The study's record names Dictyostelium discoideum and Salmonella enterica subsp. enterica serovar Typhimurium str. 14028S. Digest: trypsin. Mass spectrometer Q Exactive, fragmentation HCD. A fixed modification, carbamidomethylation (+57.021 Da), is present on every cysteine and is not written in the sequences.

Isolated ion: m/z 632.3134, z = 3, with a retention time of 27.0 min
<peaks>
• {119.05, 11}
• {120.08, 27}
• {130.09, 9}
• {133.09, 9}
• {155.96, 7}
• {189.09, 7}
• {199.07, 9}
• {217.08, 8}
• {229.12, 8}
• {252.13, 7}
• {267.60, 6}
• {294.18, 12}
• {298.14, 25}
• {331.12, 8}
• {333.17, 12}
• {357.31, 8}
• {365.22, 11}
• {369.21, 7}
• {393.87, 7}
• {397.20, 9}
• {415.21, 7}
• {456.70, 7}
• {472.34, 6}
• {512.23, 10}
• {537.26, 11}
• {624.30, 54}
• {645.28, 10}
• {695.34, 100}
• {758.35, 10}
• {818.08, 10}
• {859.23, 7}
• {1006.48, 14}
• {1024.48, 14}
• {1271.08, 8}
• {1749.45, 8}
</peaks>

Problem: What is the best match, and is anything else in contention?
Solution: ESVVDDLLDTIASGDAFK, high, 99%

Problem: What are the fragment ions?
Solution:
* 294.18 = y2
* 365.22 = y3
* 537.26 = y5
* 624.30 = y6
* 695.34 = y7
* 1024.48 = y10
* 217.08 = b2
* 645.28 = b6
* 758.35 = b7
* 130.09 = y1-NH3
* 1006.48 = y10-H2O
* 199.07 = b2-H2O
* 298.14 = b3-H2O
* 397.20 = b4-H2O
* 512.23 = b5-H2O
* 189.09 = a2
* 229.12 = internal DL
* 331.12 = internal ASGD
* 120.08 = imm. F

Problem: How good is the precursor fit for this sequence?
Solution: The m/z calculates to 632.3142, so the error is -1.3 ppm.

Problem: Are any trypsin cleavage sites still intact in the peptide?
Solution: It has none.